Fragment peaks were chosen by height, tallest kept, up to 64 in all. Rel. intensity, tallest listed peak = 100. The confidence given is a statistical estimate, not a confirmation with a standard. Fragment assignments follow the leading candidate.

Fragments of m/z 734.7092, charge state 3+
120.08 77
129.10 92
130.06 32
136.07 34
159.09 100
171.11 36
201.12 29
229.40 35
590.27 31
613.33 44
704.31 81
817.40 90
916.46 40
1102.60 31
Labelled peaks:
590.27,y5
704.31,y6
817.40,y7
916.46,y8
171.11,b2
201.12,y2-NH3
159.09,imm W
Top candidate: VAVTWVESWEVVLNDEQKA
Estimated confidence: highly likely, 90%
PTMs: none
Calculated mass: 2201.1004 Da
Intensity explained: 54%
Cleavages seen: 5 of 18
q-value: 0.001
Protein: Spermidine/putrescine import ATP-binding protein PotA (potA, Q9KS33)
Protein positions: 359-377
Precursor neutral mass: 2201.106 Da
Order not shown by the fragments: V1-A2, V3-V11, D15-A19

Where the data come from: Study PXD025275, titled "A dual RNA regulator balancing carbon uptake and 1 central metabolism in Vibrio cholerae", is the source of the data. Taxonomy: Vibrio cholerae O1 biovar El Tor str. N16961. Sample conditions: material: cell lysate immunoprecipitate; genotype: wild type with SPA-tagged vcdP over-expression plasmid; treatment: anti-FLAG pull-down; medium: LB; time: mid-log phase. Proteins were digested with trypsin. MS instrument: Q Exactive Plus | fragmentation: HCD.